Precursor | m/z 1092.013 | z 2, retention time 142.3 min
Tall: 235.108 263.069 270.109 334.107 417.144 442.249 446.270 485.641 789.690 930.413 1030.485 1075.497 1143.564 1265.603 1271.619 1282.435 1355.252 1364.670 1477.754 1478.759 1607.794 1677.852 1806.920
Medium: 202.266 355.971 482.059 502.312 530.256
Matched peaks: [(263.069, "b2"), (270.109, "b3-CH4SO"), (334.107, "b3"), (417.144, "b4-H2O"), (1265.603, "y11"), (1364.670, "y12"), (1477.754, "y13"), (1478.759, "y13+i")]
Peptide candidates:
1. M(ox)DATAAELVEERDTALDFLG	good, 90%
Chemical formula: C92H147N23O36S; Bonds covered: 5 of 19; Protein's organism: Sparus aurata; Termini: one end was not made by the enzyme; Order not fixed by the main ion series: M1-D2, T4-E7, E10-G20

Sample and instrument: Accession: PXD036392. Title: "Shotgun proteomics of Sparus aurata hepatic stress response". The sample was obtained from Sparus aurata. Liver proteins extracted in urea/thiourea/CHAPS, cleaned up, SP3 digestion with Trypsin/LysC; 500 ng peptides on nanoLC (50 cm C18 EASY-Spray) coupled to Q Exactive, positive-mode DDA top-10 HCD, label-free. Sample details: material: liver; trial: hypoxia; time: 48 h. Digestion protease: trypsin. The mass spectrometer used for acquisition was Q Exactive.